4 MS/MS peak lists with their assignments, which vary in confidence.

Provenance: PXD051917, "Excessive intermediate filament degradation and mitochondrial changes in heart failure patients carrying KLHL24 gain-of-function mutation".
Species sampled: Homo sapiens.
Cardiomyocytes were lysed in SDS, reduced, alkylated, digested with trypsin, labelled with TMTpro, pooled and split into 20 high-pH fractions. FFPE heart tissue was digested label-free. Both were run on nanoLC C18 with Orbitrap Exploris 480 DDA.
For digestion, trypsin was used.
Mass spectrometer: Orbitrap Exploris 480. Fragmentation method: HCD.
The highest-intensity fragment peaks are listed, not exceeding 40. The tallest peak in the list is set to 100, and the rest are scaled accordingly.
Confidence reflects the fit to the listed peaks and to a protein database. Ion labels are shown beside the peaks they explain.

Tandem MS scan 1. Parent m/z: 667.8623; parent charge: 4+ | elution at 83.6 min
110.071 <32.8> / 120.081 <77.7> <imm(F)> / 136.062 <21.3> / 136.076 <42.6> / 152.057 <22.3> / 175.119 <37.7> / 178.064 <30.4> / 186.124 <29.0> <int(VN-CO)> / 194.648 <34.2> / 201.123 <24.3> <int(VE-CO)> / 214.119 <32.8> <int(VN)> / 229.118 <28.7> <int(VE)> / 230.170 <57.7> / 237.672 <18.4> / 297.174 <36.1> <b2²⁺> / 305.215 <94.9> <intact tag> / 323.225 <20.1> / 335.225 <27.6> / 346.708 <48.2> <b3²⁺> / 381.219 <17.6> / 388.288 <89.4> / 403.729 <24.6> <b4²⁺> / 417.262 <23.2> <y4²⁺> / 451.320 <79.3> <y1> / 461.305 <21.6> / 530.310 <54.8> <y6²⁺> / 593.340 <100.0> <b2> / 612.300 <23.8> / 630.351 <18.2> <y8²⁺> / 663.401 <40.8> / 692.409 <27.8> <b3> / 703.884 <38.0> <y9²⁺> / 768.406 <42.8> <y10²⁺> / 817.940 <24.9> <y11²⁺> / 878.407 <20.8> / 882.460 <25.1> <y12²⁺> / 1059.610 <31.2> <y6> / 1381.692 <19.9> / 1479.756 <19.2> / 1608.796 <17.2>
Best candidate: C[Carbamidomethyl]K[TMTpro]VNVEVEFAEPEPERK[TMTpro] [0.99]
Monoisotopic mass: 2667.4187 Da
Share of listed intensity explained: 58%
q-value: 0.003
Taxon: Homo sapiens

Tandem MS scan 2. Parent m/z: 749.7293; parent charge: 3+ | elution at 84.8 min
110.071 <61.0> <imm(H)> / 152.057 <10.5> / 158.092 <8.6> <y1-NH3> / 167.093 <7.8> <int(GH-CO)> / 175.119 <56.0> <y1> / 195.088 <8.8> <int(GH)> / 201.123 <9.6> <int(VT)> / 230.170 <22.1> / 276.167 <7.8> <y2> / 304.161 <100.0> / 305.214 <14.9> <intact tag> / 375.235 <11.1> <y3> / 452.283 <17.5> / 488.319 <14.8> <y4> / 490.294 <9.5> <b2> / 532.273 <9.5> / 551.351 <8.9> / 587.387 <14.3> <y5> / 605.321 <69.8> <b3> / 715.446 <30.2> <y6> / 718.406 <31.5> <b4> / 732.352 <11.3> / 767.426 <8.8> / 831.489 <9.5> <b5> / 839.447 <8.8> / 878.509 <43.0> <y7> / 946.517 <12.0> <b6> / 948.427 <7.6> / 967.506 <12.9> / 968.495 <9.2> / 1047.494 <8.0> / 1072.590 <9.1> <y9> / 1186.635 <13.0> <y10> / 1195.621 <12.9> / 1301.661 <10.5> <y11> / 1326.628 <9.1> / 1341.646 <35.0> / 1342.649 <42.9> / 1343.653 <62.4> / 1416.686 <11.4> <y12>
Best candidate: [TMTpro]-GQDLIDN[Deamidated]NGHYQVIVTR [0.70]; or [TMTpro]-GQDLIDNN[Deamidated]GHYQVIVTR [0.30]
The doubt is over which residue is modified.
Taxon: Homo sapiens

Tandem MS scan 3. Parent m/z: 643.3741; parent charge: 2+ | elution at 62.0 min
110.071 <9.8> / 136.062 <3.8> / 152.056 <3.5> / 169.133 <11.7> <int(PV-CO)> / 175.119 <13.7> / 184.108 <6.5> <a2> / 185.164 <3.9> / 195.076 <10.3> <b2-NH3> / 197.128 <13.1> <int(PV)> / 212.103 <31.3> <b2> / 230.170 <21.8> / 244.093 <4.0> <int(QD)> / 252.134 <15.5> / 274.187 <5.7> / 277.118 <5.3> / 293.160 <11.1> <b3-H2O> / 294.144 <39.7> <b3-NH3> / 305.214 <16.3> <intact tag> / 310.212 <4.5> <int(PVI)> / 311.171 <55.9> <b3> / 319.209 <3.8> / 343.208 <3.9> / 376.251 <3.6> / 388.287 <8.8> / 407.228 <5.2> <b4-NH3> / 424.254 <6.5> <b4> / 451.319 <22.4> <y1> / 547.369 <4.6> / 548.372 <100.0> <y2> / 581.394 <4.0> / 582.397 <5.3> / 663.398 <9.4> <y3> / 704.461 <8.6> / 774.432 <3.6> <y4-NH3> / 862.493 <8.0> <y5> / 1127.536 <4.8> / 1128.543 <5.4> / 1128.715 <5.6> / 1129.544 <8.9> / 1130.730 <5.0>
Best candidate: NPVIAQDPK[TMTpro] [0.99]
Monoisotopic mass: 1284.7362 Da
Share of listed intensity explained: 70%
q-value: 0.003
Taxon: Homo sapiens

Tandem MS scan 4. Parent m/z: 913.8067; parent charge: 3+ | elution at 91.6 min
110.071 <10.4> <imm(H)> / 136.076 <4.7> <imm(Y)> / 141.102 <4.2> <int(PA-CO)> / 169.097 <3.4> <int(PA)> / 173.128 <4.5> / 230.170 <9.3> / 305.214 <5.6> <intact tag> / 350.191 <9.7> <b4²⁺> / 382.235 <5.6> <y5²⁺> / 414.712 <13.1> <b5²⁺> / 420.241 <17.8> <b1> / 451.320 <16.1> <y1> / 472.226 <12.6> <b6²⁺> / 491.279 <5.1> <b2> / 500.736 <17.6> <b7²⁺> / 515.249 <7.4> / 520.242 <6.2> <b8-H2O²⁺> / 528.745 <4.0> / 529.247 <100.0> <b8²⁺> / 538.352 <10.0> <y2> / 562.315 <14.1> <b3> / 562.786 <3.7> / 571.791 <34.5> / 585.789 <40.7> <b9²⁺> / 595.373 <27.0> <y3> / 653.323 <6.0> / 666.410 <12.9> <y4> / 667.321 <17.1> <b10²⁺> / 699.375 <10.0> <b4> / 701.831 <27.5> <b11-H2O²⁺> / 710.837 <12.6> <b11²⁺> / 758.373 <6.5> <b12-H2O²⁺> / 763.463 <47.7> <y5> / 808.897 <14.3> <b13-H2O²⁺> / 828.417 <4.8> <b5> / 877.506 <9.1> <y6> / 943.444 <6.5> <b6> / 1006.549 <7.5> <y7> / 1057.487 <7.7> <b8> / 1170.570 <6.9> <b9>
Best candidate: [TMTpro]-N[Deamidated]AAHEDGGIYSLTVENPAGSK[TMTpro] [0.99]
Monoisotopic mass: 2738.4008 Da
Share of listed intensity explained: 88%
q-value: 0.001
Taxon: Homo sapiens